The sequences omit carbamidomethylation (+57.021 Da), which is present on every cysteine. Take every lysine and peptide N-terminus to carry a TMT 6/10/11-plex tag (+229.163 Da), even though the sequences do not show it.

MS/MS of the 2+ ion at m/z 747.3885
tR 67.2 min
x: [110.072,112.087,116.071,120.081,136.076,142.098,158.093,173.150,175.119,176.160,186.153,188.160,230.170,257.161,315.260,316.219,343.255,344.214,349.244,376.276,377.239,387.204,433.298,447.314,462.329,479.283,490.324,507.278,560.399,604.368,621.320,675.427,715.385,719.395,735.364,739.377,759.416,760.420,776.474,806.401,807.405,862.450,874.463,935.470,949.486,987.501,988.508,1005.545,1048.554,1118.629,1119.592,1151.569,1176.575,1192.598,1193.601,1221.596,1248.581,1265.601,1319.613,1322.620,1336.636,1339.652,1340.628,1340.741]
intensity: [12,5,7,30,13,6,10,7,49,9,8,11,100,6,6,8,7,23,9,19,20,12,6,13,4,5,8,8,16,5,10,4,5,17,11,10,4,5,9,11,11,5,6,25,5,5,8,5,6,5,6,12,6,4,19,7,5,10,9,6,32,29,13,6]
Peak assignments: 175.12 = y1 +R; 759.42 = y7; 987.50 = y9 +NN; 344.21 = b1 +N; 507.28 = b2 +Y; 621.32 = b3 +N; 735.36 = b4 +N; 806.40 = b5 +A; 158.09 = y1-17; 257.16 = y2-17; 316.22 = a1; 479.28 = a2; 112.09 = immonium R-17; 120.08 = immonium F; 136.08 = immonium Y; 230.17 = whole tag
Peptide candidates:
#1 NYNNAFD(-h2o)GLVR (85%)
Formula: C64[13C]4H101N18[15N]O19; Monoisotopic mass: 1492.7626 Da; Cleavages seen: 6 of 10; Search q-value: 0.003; Protein: BcDNA.GH02431 (Dic1, Q9Y166); Species: Drosophila melanogaster; Precursor neutral mass: 1492.762 Da

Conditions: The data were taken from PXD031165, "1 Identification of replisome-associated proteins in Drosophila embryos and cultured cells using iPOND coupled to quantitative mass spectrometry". The material is from Drosophila melanogaster. Conditions of this sample: extract: iPOND streptavidin pull-down of EdU-labelled nascent chromatin; multiplexed conditions: EdU pulse and thymidine chase replicates. The protease here was trypsin. Ions fragmented via HCD.